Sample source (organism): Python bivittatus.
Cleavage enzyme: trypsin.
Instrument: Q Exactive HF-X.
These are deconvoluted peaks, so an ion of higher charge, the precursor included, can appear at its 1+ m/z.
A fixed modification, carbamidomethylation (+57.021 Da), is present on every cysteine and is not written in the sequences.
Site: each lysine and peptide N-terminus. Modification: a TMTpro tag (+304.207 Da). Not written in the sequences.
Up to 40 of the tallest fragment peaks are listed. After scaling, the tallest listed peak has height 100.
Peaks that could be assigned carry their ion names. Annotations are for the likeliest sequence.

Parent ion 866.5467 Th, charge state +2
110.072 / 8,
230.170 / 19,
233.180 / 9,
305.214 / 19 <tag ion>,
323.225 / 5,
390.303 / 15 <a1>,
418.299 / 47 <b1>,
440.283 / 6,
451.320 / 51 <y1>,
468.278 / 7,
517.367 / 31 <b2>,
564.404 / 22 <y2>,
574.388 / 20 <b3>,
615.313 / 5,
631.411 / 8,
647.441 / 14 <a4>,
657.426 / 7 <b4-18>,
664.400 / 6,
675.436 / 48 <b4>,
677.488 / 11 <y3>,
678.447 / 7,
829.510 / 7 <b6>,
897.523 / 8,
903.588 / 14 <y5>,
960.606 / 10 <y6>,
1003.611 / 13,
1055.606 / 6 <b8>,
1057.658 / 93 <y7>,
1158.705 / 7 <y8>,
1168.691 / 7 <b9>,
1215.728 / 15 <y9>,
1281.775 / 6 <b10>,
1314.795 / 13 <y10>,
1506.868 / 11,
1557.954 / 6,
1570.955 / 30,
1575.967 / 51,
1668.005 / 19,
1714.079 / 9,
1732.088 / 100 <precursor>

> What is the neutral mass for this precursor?
It is 1731.079 Da, since (m/z − 1.00728) × 2 gives that value.

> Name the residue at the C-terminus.
Lysine, symbol K.

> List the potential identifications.
- LVGTPGPELLK (prob. 99%)

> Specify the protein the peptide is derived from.
mitogen-activated protein kinase (MAPK14, A0A9F2NVZ8), residues 238 to 248.

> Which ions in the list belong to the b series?
b1, b2, b3, b4, b6, b8, b9 and b10.

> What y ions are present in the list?
y1, y2, y3, y5, y6, y7, y8, y9 and y10.

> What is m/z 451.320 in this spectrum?
m/z 451.320 = y1; the last residue (K), charge 1+.